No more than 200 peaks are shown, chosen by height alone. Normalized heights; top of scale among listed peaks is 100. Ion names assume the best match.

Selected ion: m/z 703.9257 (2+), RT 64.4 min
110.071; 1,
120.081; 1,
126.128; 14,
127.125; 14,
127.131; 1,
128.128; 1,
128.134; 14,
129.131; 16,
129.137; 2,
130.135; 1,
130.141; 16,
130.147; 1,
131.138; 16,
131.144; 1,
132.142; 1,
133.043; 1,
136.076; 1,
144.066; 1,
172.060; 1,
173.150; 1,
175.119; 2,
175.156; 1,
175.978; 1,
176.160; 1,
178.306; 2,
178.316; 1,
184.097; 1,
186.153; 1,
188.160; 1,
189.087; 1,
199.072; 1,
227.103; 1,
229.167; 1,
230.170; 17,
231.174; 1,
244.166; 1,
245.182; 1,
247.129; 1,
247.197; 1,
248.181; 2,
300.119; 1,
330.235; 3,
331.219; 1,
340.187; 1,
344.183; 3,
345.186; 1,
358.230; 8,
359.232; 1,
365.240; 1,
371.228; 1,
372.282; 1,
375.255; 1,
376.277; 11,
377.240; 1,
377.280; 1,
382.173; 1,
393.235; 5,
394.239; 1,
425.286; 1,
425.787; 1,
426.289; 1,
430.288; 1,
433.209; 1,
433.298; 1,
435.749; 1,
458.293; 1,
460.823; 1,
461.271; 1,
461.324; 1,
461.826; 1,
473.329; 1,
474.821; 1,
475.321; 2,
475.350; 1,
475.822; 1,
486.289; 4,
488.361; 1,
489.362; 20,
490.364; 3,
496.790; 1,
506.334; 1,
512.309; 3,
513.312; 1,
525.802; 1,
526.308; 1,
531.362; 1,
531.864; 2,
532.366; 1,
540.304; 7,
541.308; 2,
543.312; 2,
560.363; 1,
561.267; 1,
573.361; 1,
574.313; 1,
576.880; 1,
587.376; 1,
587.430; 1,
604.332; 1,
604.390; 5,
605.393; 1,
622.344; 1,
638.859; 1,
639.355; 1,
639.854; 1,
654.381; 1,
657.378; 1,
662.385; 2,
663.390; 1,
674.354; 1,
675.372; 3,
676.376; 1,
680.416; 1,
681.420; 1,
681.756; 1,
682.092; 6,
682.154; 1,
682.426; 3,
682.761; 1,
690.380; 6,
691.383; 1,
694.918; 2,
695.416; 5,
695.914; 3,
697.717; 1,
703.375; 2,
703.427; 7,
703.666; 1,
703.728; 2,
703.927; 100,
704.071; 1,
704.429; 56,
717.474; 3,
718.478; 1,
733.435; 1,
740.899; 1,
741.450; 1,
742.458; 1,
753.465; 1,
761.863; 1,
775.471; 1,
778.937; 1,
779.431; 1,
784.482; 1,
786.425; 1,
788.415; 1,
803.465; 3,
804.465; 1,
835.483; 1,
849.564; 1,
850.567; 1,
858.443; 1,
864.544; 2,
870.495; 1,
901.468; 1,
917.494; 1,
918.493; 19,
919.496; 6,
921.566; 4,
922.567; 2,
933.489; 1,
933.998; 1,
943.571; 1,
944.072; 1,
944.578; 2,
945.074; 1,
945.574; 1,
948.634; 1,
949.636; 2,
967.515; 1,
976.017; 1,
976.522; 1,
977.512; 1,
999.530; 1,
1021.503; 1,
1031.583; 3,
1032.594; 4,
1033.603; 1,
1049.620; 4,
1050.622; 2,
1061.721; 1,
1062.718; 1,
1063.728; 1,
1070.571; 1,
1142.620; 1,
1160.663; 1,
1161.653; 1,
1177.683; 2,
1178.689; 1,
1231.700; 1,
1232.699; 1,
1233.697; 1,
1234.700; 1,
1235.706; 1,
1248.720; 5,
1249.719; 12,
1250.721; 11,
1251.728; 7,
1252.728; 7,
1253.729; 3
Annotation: [(376.28, "y1 +K[TMT6plex]"), (489.36, "y2 +I"), (604.39, "y3 +D"), (717.47, "y4 +I"), (864.54, "y5 +F"), (921.57, "y6 +G"), (1049.62, "y7 +Q"), (358.23, "b1 +[TMT6plex]-Q"), (486.29, "b2 +Q"), (543.31, "b3 +G"), (690.38, "b4 +F"), (803.47, "b5 +I"), (918.49, "b6 +D"), (1031.58, "b7 +I"), (1032.59, "y7-NH3"), (901.47, "b6-NH3"), (330.24, "a1"), (458.29, "a2"), (662.39, "a4"), (775.47, "a5"), (694.92, "p-H2O 2+"), (695.42, "p-NH3 2+"), (703.93, "p 2+"), (433.21, "int GFID"), (120.08, "imm F"), (230.17, "intact tag"), (126.13, "reporter"), (127.13, "reporter"), (127.13, "reporter"), (128.13, "reporter"), (128.13, "reporter"), (129.13, "reporter"), (129.14, "reporter"), (130.14, "reporter"), (130.14, "reporter"), (130.15, "reporter"), (131.14, "reporter"), (131.14, "reporter"), (132.14, "reporter 13C"), (231.17, "intact tag 13C"), (359.23, "b1 13C"), (377.28, "y1 13C"), (490.36, "y2 13C"), (605.39, "y3 13C"), (663.39, "a4 13C"), (691.38, "b4 13C"), (695.91, "p-NH3 2+ 13C"), (704.43, "p 2+ 13C"), (718.48, "y4 13C"), (804.47, "b5 13C"), (919.50, "b6 13C"), (922.57, "y6 13C"), (1033.60, "y7-NH3 13C"), (1050.62, "y7 13C")]
Peptide: [TMT6plex]-QQGFIDIK[TMT6plex]
Conf.: high, 99%
Modified residues: a TMT 6/10/11-plex tag on the N-terminus and a TMT 6/10/11-plex tag on K8; Molecular formula: C59[13C]8H109N13[15N]2O17; Calculated monoisotopic mass: 1405.8335 Da; Precursor mass error: +2.4 ppm; Bond coverage: 7 of 7; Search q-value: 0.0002; Observed mass: 1405.837 Da

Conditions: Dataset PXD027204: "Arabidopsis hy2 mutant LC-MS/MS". This one is from Arabidopsis thaliana. Sample details: strain: Col-4; material: seedlings; genotype: wild type; medium: half-strength Murashige and Skoog, 1% sucrose, agar; fraction: 5. Digest: trypsin. Fragment spectra were generated by HCD and measured on Orbitrap Fusion Lumos.